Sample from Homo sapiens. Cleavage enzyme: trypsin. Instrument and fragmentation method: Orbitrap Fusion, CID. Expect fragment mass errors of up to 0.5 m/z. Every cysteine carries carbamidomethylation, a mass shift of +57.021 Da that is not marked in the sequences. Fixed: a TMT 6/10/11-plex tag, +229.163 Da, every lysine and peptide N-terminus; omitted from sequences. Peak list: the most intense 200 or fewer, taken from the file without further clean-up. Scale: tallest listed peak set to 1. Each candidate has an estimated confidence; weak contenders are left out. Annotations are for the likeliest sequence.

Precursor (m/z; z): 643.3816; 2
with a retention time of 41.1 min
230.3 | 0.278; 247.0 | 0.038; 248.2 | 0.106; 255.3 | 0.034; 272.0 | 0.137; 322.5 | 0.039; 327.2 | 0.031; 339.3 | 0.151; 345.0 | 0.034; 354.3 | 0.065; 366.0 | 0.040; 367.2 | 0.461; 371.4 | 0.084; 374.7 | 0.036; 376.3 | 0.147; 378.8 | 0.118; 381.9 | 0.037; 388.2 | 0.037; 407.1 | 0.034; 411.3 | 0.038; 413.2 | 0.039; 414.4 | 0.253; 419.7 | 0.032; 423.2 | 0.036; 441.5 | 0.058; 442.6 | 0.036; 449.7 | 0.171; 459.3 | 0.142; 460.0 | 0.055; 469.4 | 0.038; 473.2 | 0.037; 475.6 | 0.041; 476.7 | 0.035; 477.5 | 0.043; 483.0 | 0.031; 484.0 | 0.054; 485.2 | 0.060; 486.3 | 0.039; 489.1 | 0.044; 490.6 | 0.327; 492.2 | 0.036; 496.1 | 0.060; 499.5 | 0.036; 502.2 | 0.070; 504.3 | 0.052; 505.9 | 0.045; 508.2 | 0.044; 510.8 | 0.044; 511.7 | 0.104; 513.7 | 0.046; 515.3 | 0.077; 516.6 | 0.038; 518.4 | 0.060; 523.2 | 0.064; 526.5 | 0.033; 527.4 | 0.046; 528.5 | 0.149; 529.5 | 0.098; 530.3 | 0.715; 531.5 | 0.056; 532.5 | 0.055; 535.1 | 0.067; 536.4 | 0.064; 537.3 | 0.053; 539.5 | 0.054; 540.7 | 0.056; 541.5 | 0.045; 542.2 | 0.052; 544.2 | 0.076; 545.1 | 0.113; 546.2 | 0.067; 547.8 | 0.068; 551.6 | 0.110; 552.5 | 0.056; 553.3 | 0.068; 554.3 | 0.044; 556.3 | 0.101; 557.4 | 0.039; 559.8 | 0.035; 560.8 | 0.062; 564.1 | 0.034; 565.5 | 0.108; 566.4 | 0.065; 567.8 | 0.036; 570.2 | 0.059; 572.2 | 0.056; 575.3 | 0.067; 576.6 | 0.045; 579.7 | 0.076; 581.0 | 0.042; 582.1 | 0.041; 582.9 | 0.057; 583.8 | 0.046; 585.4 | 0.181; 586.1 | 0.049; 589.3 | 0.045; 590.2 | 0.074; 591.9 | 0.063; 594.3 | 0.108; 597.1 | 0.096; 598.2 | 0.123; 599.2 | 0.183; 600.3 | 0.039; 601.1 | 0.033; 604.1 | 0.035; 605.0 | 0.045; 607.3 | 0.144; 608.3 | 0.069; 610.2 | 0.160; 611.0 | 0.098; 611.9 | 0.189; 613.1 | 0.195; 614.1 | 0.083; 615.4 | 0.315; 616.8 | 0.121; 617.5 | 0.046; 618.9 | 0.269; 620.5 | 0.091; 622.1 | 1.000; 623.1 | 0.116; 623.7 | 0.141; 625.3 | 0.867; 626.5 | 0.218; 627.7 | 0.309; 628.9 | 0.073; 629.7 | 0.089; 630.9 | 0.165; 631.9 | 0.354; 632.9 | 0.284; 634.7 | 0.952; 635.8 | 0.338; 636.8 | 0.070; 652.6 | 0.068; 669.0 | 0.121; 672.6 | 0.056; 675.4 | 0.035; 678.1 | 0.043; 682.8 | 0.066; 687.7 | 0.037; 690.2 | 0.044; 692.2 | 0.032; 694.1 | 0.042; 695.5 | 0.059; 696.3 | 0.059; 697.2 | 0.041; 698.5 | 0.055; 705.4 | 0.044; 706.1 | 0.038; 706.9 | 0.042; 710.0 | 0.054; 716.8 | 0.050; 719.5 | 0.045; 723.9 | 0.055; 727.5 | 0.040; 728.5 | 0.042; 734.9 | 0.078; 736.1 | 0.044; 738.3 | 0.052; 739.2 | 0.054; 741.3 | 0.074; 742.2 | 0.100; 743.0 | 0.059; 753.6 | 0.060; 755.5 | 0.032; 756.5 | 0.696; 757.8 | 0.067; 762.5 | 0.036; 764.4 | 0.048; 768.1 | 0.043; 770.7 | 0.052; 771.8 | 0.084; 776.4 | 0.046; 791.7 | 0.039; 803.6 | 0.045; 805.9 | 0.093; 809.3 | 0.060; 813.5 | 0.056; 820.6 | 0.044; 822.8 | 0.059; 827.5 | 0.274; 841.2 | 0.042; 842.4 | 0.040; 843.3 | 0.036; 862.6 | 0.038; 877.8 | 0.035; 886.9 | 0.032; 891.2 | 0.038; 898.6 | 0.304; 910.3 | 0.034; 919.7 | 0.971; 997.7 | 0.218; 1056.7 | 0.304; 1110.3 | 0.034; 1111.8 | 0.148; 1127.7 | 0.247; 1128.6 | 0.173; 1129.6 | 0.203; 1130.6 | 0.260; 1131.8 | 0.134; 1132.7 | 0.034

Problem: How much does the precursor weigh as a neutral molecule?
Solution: From (m/z − 1.00728) × 2 we get 1284.749 Da.

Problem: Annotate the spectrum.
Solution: 388.2 -> y3 | 459.3 -> y4 | 230.3 -> y4^2 | 756.5 -> y7 | 919.7 -> y8 | 367.2 -> b1 | 827.5 -> b5 | 898.6 -> b6 | 997.7 -> b7 | 1111.8 -> b8 | 339.3 -> a1 | 615.4 -> a3 | 378.8 -> y7^2 or b4^2 | 530.3 -> y5 or b2 | 634.7 -> parent-H2O^2

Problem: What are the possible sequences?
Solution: HYLLAAVNR, strong